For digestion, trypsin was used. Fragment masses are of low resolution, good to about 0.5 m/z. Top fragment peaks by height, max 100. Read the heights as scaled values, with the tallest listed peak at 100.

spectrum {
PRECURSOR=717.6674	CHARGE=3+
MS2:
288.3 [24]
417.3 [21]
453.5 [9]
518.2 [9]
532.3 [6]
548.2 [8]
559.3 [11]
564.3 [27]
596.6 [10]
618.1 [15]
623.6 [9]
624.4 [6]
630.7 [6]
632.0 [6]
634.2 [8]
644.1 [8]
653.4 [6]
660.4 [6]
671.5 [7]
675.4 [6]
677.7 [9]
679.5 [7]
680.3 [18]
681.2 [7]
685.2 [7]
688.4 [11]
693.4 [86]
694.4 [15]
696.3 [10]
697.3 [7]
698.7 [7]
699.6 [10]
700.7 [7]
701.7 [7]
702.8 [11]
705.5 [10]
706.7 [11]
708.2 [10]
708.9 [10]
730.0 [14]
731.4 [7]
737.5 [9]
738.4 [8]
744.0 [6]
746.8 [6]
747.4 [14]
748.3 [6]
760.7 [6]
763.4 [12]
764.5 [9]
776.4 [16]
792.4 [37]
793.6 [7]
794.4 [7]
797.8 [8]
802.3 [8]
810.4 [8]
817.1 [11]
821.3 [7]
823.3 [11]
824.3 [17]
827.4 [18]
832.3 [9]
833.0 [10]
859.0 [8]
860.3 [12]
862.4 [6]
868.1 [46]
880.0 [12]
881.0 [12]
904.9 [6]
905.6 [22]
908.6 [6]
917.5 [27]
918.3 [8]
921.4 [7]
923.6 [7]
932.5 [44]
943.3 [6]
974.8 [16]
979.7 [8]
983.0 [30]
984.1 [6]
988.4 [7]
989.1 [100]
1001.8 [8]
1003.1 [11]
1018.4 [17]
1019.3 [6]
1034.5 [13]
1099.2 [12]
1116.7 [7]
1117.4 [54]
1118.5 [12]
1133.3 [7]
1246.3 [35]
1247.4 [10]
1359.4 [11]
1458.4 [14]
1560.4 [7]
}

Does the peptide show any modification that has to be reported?
Yes, as follows: oxidation on M15.

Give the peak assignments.
- y2, 288.3
- y3 or b4, 417.3
- y7^2+ or b8^2+, 453.5
- y8^2+, 518.2
- b5, 532.3
- b10^2+, 559.3
- y4, 564.3
- b12-H2O^2+, 671.5
- y5-H2O, 675.4
- b12^2+, 680.3
- y11^2+, 688.4
- y5, 693.4
- y5 isotope, 694.4
- b13^2+, 730.0
- b7, 776.4
- y6, 792.4
- y6 isotope, 793.6
- b14^2+, 794.4
- y13^2+, 810.4
- b15-H2O^2+ or y14-H2O^2+, 859.0
- y14^2+ or b15^2+, 868.1
- y7, 905.6
- y15^2+, 917.5
- b16-H2O^2+, 923.6
- b16^2+, 932.5
- y16^2+, 983.0
- b17^2+, 989.1
- b9, 1018.4
- b9 isotope, 1019.3
- y8, 1034.5
- y9-NH3, 1116.7
- b10, 1117.4
- b10 isotope, 1118.5
- b11, 1246.3
- b11 isotope, 1247.4

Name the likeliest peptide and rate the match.
ADMVDDEELVELVEM[Oxidation]EIR
Conf.: very high, 99%

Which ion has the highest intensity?
m/z 989.1 is identified as b17^2+, representing the first 17 residues (ADMVDDEELVELVEMEI), charge 2+.

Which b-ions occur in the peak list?
b5, b7, b9, b10, b11, b12, b13, b14, b16 and b17.

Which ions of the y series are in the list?
y2, y4, y5, y6, y7, y8, y11, y13, y15 and y16.